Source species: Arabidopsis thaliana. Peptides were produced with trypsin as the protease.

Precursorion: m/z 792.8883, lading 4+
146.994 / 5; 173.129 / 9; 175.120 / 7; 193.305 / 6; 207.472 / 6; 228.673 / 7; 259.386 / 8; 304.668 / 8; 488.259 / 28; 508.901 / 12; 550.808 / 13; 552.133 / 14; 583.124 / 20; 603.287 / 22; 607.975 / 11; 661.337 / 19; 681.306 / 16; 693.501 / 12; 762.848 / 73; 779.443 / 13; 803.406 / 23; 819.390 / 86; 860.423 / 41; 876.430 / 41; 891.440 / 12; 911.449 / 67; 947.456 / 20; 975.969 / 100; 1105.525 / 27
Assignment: TMHRQPDHVMQYLLAELGTSGSLDGQQR
Conf.: high, 90%
Modified residues: none | Theoretical neutral mass: 3167.5241 Da | Bonds covered: 11 of 27
What each peak is: 175.120 is y1 | 488.259 is y4 | 508.901 is b12+++ | 603.287 is y5 | 607.975 is b15+++ | 762.848 is b12++ | 803.406 is y7 | 819.390 is b13++ | 860.423 is y8 | 911.449 is b15++ | 947.456 is y9 | 975.969 is b16++ | 1105.525 is y11